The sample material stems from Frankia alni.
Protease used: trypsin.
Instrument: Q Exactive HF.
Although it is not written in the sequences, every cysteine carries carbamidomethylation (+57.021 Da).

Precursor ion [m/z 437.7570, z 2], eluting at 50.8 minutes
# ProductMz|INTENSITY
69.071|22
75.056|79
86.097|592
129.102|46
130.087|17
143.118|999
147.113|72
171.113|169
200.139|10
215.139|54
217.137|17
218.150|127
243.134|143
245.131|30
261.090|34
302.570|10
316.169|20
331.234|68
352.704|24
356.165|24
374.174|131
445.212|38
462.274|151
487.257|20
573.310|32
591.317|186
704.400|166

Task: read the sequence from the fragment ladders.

The precursor's neutral mass is 873.499 Da, given m/z 437.7570 and charge 2+.

With water plus a proton (19.018) as the starting point, the y ladder from the C-terminus reads:
y1 147.113: +128.095 = K
y2 218.150: +71.037 = A
y3 331.234: +113.084 = L/I
y4 462.274: +131.040 = M
y5 591.317: +129.043 = E
y6 704.400: +113.083 = L/I
Step from the final y ion to the whole peptide (MH+): 170.11 = perhaps A + V, or G + L/I (order unknown)

From these steps alone: <gap 170.11>LEMLAK. L = Leu or Ile.

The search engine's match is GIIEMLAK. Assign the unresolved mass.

The gap of 170.11 is GI, calculated 170.106.
The peptide's calculated mass is 873.499 Da.

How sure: 99%
Fragment matches: 86.097 (imm(L/I)), 129.102 (y1-H2O), 130.087 (y1-NH3), 143.118 (a2), 147.113 (y1), 171.113 (b2), 200.139 (y2-H2O), 215.139 (internal IE-CO), 217.137 (internal ML-CO), 218.150 (y2), 243.134 (internal IE), 245.131 (internal ML), 261.090 (internal EM), 316.169 (internal MLA), 331.234 (y3), 352.704 (y6 2+), 356.165 (internal IEM-H2O), 374.174 (internal IEM), 445.212 (internal EMLA), 462.274 (y4), 487.257 (internal IIEM), 573.310 (y5-H2O), 591.317 (y5), 704.400 (y6)